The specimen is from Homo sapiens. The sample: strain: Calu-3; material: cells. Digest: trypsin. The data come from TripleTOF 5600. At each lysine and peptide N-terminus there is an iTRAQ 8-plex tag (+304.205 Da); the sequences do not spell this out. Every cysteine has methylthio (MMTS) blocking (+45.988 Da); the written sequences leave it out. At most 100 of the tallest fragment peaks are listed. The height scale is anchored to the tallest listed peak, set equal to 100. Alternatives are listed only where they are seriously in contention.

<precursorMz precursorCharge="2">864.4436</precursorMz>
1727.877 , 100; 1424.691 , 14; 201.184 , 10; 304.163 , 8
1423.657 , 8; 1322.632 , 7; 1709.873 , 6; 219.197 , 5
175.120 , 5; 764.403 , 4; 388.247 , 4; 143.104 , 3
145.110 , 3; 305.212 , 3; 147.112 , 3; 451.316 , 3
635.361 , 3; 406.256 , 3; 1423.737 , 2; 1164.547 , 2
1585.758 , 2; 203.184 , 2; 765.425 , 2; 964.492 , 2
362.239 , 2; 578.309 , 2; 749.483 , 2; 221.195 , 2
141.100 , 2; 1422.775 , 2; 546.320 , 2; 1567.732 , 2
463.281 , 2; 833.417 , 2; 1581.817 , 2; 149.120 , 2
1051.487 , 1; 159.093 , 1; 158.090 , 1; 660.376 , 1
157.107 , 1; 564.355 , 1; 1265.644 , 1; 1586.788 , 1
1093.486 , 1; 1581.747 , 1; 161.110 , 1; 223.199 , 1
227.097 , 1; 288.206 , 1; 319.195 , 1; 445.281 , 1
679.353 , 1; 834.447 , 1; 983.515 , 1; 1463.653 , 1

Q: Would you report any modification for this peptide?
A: Modifications to report: none.

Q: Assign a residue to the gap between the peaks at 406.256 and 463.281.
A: Delta = 57.025; match: glycine (G) (residue mass 57.021).

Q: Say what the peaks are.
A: 175.120: y1+ +R; 304.163: y2+ +E; 964.492: y8+; 1164.547: y10+ +AE; 1322.632: y12+ +GT; 406.256: b1+ +T; 463.281: b2+ +G; 635.361: b4+ +TA; 764.403: b5+ +E; 157.107: y1-H2O+; 158.090: y1-NH3+; 546.320: b3-H2O+; 1051.487: b8-H2O+; 1727.877: precursor+; 305.212: whole tag

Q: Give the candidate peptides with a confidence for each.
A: TGTAEMSSILEER
Posterior probability: 99%

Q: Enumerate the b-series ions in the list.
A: b1, b2, b4 and b5.

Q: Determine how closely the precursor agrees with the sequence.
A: The theoretical value, m/z 864.4430, yields a relative error of +0.7 ppm.

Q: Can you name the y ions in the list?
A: y1, y2, y8, y10 and y12.